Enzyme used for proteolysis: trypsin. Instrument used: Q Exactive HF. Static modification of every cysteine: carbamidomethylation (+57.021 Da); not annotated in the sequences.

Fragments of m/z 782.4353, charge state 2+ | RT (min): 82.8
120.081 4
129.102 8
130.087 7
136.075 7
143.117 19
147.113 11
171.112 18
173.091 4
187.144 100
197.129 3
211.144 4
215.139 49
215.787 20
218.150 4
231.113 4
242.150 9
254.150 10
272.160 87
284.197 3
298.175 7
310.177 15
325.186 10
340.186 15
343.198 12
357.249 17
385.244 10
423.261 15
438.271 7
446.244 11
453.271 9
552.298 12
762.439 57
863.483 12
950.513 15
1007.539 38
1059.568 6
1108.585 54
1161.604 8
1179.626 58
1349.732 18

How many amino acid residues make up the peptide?
15 amino acid residues.

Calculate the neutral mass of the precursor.
The neutral mass is 1562.856 Da, from (m/z − 1.00728) × 2.

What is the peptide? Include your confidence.
1. TLGLATGSTPLELYK: 0.99

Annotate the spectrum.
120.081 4 ?
129.102 8 y1-18
130.087 7 y1-17
136.075 7 imm. Y
143.117 19 internal LG-28
147.113 11 y1
171.112 18 internal LG
173.091 4 internal AT
187.144 100 a2
197.129 3 b2-18
211.144 4 internal PL
215.139 49 b2
215.787 20 ?
218.150 4 ?
231.113 4 ?
242.150 9 internal GLA
254.150 10 b3-18
272.160 87 b3
284.197 3 internal LGL
298.175 7 ?
310.177 15 y2
325.186 10 ?
340.186 15 internal PLE
343.198 12 internal GLAT
357.249 17 a4
385.244 10 b4
423.261 15 y3
438.271 7 b5-18
446.244 11 ?
453.271 9 internal PLEL
552.298 12 y4
762.439 57 y6
863.483 12 y7
950.513 15 y8
1007.539 38 y9
1059.568 6 ?
1108.585 54 y10
1161.604 8 y11-18
1179.626 58 y11
1349.732 18 y13